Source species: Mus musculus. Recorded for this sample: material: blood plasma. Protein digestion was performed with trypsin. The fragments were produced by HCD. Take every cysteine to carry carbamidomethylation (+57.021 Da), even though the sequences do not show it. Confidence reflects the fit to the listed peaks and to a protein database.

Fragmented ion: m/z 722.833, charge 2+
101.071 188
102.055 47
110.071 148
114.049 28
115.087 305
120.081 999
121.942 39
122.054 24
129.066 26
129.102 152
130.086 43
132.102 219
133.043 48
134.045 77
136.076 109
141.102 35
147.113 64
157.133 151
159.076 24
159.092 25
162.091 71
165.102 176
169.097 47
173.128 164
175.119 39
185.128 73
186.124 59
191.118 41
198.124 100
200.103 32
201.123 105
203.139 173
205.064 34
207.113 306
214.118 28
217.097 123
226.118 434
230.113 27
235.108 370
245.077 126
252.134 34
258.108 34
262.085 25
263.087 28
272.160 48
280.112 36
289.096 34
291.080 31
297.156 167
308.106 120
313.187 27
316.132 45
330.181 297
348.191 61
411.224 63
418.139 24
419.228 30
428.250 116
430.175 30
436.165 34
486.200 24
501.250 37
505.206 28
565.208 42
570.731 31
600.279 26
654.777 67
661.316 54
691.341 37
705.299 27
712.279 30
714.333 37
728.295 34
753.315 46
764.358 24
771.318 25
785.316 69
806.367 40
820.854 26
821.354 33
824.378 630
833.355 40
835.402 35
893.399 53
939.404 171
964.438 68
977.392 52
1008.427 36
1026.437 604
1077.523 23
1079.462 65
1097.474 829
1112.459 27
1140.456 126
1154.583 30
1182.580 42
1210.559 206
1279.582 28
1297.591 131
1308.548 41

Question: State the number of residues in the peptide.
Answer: Peptide length = 12 residues.

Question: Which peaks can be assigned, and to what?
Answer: y1 134.05, y2 263.09, y5 661.32, y6 824.38, y7 939.40, y8 1026.44, y9 1097.47, y10 1210.56, y11 1297.59, b2 235.11, b3 348.19, b4 419.23, b10 1182.58, y2-H2O 245.08, y6-H2O 806.37, y8-H2O 1008.43, y9-H2O 1079.46, y11-H2O 1279.58, b2-H2O 217.10, b3-H2O 330.18, a2 207.11, a10 1154.58, int IA-CO 157.13, int AS 159.08, int SI-CO 173.13, int IA 185.13, int SI 201.12, int SIA 272.16, imm. E 102.06, imm. F 120.08, imm. Y 136.08

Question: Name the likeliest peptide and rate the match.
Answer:
1. FSIASDYRLEED (99%)